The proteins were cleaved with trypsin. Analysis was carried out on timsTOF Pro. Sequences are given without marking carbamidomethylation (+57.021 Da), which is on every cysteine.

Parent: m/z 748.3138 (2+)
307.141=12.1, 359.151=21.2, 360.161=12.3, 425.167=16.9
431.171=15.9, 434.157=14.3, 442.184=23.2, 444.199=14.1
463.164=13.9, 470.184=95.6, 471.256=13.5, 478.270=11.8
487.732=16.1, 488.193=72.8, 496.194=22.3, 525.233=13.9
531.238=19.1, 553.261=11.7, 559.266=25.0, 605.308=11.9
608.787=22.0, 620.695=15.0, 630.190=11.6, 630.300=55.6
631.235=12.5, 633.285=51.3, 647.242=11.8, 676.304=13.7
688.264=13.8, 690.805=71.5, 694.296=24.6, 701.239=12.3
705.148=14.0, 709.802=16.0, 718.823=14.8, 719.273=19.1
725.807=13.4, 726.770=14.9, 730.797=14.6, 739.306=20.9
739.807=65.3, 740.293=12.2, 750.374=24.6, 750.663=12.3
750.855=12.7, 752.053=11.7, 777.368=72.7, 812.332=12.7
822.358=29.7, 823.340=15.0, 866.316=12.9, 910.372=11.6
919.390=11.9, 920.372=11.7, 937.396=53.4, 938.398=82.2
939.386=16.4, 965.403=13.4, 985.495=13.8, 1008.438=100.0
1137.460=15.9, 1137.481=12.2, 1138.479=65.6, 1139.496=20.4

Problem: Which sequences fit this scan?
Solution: DDKEACFAEEGPK
Confidence: 99%

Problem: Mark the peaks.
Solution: 307.14: y6-NH3^2+, 359.15: b3, 470.18: b4-H2O, 488.19: b4, 559.27: y5, 630.30: y6, 633.29: y11^2+, 690.81: y12^2+, 701.24: b6-H2O, 719.27: b6, 739.31: precursor-H2O^2+, 739.81: precursor-NH3^2+, 777.37: y7, 866.32: b7, 919.39: y8-H2O, 920.37: y8-NH3, 937.40: y8, 1008.44: y9, 1137.48: y10

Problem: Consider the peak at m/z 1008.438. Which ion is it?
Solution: The peak at m/z 1008.438 comes from y9, that is, the last 9 residues (ACFAEEGPK), charge 1+.

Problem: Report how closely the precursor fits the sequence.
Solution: Using the theoretical m/z of 748.3221, one obtains an error of -11.1 ppm.

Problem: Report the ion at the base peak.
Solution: The annotation at m/z 1008.438 is y9, which stands for the last 9 residues (ACFAEEGPK), charge 1+.